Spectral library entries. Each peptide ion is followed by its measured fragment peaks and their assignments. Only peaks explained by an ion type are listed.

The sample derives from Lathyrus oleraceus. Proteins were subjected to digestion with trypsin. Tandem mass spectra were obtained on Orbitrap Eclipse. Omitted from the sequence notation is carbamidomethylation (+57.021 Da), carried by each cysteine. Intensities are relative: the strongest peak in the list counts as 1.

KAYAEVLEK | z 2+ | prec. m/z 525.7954
```text
84.044  0.044 = E-H2O immonium
84.080  1.000 = K-NH3 immonium
86.096  0.084 = L/I immonium
101.107  0.038 = a1+
102.055  0.045 = E immonium
129.102  0.967 = y1-H2O+
130.086  0.167 = y1-NH3+
136.075  0.114 = Y immonium
147.113  0.242 = y1+
182.129  0.052 = b2-H2O+
183.113  0.091 = b2-NH3+
200.139  0.087 = b2+
201.087  0.038 = internal AE
207.113  0.102 = internal AY-CO
235.108  0.048 = internal AY
243.134  0.028 = internal LE
258.145  0.174 = y2-H2O+
276.155  0.148 = y2+
300.155  0.065 = internal AEV
306.145  0.027 = internal AYA
342.203  0.023 = internal EVL
345.192  0.034 = b3-H2O+
346.177  0.031 = b3-NH3+
363.201  0.044 = b3+
364.150  0.075 = internal YAE
389.240  0.190 = y3+
413.240  0.030 = internal AEVL
434.241  0.020 = b4+
435.188  0.070 = internal AYAE
463.219  0.079 = internal YAEV
488.308  0.127 = y4+
516.788  0.029 = precursor-H2O++
517.282  0.307 = precursor-NH3++
546.257  0.040 = b5-NH3+
563.283  0.076 = b5+
599.338  0.019 = y5-H2O+
617.348  0.095 = y5+
634.357  0.032 = a6+
645.324  0.051 = b6-NH3+
662.351  0.173 = b6+
688.388  0.218 = y6+
747.440  0.027 = a7+
758.402  0.025 = b7-NH3+
775.433  0.122 = b7+
851.451  0.565 = y7+
904.475  0.082 = b8+
922.488  0.523 = y8+
```
Posterior probability: 99%

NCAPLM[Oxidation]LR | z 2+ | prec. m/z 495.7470
```text
86.096  0.060 = L/I immonium
87.055  0.091 = a1+
133.043  0.034 = C(cam) immonium
158.092  0.029 = y1-NH3+
175.119  0.085 = y1+
204.080  0.071 = internal CA-CO
232.075  0.029 = internal CA
247.086  0.058 = a2+
258.054  0.115 = b2-NH3+
275.081  0.414 = b2+
288.203  0.042 = y2+
291.193  0.038 = y5-CH4SO++
323.192  0.220 = y5++
329.091  0.047 = b3-NH3+
346.118  0.173 = b3+
435.239  0.046 = y3+
484.325  0.027 = y4-CH4SO+
548.323  0.075 = y4+
581.378  0.862 = y5-CH4SO+
628.347  0.024 = y5-NH3+
645.376  1.000 = y5+
652.414  0.472 = y6-CH4SO+
716.412  0.428 = y6+
```
Posterior probability: 99%